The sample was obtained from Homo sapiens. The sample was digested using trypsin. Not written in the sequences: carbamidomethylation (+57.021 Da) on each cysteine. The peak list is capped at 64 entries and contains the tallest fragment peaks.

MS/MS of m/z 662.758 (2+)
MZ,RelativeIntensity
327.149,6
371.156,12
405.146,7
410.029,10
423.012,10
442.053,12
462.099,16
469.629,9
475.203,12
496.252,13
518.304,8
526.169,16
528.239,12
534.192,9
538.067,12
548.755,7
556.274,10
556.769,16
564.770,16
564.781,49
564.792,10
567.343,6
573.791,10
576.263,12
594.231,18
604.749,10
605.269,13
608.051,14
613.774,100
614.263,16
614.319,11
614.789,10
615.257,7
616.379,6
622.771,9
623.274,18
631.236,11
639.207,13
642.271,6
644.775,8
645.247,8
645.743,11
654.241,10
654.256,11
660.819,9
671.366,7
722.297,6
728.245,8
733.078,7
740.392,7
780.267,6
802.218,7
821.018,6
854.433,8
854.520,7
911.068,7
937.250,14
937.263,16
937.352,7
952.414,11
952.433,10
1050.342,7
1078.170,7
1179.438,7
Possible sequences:
- HHNS[+79.9663]T[+79.9663]AELQK	firm
Modifications: phosphorylation on S4 and phosphorylation on T5
Chemical formula: C48H79N17O23P2
Monoisotopic mass: 1323.5010 Da
Explained intensity: 25%
Backbone bonds with an ion: 3 of 9
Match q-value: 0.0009
From protein: Multidrug resistance-associated protein 1 (ABCC1, P33527)
Location: 927-936
Order taken from the database: H2-E7, Q9-K10
Identified fragments: p-H3PO4^2 (613.774); y9^2 (594.231); b7 (937.263); b5-H3PO4 (639.207); b3-H2O (371.156); y8-H3PO4 (952.414); p-NH3^2 (654.241); b8 (1050.342); y6-H3PO4 (671.366)